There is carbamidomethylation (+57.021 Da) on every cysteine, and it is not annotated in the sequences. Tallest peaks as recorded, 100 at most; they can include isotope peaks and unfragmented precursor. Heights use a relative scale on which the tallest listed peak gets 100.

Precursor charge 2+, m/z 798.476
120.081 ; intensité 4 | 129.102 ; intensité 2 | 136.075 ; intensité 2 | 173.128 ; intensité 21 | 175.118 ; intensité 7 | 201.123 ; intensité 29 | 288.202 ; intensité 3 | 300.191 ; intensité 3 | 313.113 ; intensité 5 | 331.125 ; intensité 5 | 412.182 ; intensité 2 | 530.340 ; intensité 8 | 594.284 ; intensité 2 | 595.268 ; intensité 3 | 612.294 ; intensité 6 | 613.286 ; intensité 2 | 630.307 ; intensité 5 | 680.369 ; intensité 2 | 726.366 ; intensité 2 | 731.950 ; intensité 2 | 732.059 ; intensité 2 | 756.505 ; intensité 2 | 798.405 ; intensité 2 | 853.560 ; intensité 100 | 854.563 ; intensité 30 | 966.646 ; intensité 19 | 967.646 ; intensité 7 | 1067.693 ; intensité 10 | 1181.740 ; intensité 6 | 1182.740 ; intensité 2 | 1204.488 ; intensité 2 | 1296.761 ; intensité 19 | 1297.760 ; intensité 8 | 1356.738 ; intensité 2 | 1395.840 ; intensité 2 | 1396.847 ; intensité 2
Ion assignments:
  175.118 y1 +R
  288.202 y2 +I
  530.340 y3 +K[GG]
  756.505 y5 +LL
  853.560 y6 +P
  966.646 y7 +L
  1067.693 y8 +T
  1181.740 y9 +N
  1296.761 y10 +D
  1395.840 y11 +V
  201.123 b2 +SL
  300.191 b3 +V
  630.307 b6 +DNT
  612.294 b6-H2O
  613.286 b6-NH3
  726.366 b7-NH3
  173.128 a2
  313.113 int. DNT-H2O
  331.125 int. DNT
  854.563 y6 M+1
  967.646 y7 M+1
  1182.740 y9 M+1
  1297.760 y10 M+1
  1396.847 y11 M+1
Rank 1: SLVDNTLPLLK[GG]IR
Posterior probability: 0.99
Molecular formula: C71H126N20O21
Calculated mass: 1594.9406 Da
Bonds covered: 10 of 12
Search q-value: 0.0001
Neutral mass: 1594.937 Da
Residues the ladder does not order: S1-L2

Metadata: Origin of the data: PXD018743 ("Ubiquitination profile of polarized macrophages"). Organism of origin: Mus musculus. Sample details: material: macrophages; treatment: vehicle (PBS); extract: K-ε-GG ubiquitin remnant peptide enrichment. The protease used was trypsin. Precursors were fragmented using HCD; instrument: Q Exactive.